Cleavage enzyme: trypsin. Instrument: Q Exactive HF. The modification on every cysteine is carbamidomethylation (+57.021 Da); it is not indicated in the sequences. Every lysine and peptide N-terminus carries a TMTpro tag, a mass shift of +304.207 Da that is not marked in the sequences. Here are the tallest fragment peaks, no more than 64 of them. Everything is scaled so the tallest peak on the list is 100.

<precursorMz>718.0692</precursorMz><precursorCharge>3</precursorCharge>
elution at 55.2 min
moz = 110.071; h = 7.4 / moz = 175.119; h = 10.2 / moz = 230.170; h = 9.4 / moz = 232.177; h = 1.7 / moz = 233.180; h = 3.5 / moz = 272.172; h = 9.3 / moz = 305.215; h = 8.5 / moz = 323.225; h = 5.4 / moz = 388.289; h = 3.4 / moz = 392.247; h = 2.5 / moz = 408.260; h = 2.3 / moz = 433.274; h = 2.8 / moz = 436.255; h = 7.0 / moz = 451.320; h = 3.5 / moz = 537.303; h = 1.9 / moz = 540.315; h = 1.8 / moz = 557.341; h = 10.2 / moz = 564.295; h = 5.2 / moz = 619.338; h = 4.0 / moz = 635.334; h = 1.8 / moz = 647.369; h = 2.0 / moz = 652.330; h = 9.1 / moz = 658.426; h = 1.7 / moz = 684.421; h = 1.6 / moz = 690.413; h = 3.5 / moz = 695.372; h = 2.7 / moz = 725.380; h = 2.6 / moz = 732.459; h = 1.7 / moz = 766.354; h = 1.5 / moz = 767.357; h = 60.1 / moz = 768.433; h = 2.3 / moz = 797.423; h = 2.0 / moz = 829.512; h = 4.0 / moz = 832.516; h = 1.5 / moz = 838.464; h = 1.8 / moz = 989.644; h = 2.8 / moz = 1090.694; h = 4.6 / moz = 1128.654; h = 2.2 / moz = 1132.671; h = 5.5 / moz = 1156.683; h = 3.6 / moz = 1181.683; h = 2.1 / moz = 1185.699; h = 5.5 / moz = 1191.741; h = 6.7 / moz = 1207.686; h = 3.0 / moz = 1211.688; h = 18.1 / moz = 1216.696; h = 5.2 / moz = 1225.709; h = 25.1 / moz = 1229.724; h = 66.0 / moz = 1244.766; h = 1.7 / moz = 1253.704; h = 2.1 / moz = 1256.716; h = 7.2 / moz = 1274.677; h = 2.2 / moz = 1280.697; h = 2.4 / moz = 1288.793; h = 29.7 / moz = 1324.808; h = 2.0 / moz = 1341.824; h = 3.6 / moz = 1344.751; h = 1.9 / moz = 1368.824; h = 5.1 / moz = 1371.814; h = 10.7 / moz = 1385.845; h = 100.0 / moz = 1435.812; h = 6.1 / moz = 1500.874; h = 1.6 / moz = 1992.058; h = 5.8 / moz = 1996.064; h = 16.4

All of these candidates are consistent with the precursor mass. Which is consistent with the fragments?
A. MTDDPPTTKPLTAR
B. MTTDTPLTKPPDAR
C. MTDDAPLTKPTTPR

Which one? A, MTDDPPTTKPLTAR. Counting the matched b and y ions gives 12 for A, 3 for B and 8 for C.

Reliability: very strong
Peak annotations: 175.119 -> y1, 305.215 -> tag ion, 408.260 -> a1, 436.255 -> b1, 537.303 -> b2, 540.315 -> y5-NH3, 557.341 -> y5, 652.330 -> b3, 684.421 -> y10-H2O++, 732.459 -> int. PTTK, 767.357 -> b4, 829.512 -> int. PPTTK, 989.644 -> y6, 1090.694 -> y7, 1191.741 -> y8, 1288.793 -> y9, 1368.824 -> y10-NH3, 1385.845 -> y10, 1500.874 -> y11